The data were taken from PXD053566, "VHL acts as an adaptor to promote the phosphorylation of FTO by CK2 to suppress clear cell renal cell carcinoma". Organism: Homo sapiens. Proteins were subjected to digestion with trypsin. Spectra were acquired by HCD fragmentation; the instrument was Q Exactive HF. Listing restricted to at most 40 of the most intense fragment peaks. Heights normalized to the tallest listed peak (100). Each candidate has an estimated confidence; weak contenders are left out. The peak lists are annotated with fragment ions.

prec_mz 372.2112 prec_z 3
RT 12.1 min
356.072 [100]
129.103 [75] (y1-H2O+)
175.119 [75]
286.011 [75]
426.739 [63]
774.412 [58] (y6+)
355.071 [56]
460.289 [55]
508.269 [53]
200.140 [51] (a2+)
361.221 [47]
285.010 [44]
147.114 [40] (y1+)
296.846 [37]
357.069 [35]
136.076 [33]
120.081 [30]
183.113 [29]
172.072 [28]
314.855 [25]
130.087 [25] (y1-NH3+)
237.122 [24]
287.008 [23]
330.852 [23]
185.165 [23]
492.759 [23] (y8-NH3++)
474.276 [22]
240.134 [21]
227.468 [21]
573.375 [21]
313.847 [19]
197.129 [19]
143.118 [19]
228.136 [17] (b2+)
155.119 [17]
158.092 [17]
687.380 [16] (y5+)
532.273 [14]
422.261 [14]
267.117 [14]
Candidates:
#1 LNLSTRPE(+57.02)K [0.70]
#2 something else [0.30]